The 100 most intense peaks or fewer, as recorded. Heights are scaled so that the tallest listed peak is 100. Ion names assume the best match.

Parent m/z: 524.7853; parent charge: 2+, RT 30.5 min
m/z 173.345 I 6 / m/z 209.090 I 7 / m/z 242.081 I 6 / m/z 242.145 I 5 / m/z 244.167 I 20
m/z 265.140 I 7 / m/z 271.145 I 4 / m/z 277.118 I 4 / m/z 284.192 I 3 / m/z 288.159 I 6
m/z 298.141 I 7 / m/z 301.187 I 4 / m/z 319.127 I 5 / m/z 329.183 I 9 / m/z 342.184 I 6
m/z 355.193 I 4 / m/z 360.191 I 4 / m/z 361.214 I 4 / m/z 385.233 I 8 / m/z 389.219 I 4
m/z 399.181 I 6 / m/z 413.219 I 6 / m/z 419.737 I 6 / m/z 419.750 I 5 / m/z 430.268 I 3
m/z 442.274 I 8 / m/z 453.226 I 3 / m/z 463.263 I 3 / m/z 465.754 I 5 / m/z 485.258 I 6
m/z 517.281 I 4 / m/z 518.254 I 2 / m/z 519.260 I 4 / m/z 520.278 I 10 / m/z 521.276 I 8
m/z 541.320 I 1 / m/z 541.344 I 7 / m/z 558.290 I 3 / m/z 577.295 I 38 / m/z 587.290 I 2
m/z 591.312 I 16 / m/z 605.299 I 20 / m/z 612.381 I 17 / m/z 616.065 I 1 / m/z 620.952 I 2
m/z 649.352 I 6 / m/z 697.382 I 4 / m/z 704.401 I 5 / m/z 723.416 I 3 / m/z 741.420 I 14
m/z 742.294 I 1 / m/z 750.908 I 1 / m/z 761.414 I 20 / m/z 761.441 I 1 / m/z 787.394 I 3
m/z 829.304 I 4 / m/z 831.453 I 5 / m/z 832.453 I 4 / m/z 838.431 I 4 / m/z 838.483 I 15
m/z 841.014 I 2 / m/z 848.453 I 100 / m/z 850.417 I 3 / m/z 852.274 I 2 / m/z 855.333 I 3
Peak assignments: y(2) +PK = 244.167, y(4) +FE = 520.278, y(5) +A = 591.312, y(6) +L = 704.401, y(7) +G = 761.414, y(8) +S = 848.453, b(3) +TVS = 288.159, y(3)-H2O = 355.193, y(9)-NH3²⁺ = 465.754, b(8)-H2O = 787.394, int SGLA = 329.183, int GLAF = 389.219
Assignment: TVSGLAFEPK 0.99
Modified residues: none | Chemical formula: C48H77N11O15 | Calculated mass: 1047.5601 Da | Share of listed intensity explained: 40% | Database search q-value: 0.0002 | From protein: Vegetatible incompatibility protein HET-E-1 (CCNA_00326, A0A0H3C517) | Protein positions: 134-143 | Organism: Caulobacter vibrioides

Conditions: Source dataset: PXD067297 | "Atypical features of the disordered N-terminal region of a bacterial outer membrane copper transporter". Origin (species): Caulobacter vibrioides NA1000. Protease used: trypsin. Which instrument? timsTOF Pro.